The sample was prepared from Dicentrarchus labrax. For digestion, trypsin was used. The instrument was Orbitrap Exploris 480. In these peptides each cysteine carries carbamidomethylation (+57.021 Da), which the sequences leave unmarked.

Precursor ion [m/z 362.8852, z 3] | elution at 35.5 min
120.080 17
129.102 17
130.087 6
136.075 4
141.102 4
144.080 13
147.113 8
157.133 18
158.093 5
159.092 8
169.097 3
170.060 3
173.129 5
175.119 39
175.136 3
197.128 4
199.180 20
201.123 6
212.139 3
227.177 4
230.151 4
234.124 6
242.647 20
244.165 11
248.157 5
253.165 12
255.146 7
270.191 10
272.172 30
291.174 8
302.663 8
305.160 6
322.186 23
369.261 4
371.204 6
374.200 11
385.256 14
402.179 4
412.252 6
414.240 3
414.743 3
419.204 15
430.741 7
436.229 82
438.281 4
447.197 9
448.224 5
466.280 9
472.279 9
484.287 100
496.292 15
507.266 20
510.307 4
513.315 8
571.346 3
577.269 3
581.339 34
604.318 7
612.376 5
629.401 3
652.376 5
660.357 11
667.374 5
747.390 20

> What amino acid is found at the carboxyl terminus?
Lysine, written K.

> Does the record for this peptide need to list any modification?
No reportable modification.

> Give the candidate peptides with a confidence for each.
1. LLLSGNRWK, 95%

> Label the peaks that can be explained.
129.102 (y1-H2O); 130.087 (y1-NH3); 147.113 (y1); 159.092 (immonium W); 199.180 (a2); 227.177 (b2); 374.200 (y6++); 430.741 (y7++); 660.357 (y5); 747.390 (y6)
Probable co-eluting peptide: LRVDPANFR, charge 3, m/z 363.20; its peaks: 175.119 (y1); 270.191 (b2); 322.186 (y2); 369.261 (b3); 436.229 (y3); 484.287 (b4); 507.266 (y4); 581.339 (b5); 604.318 (y5); 652.376 (b6)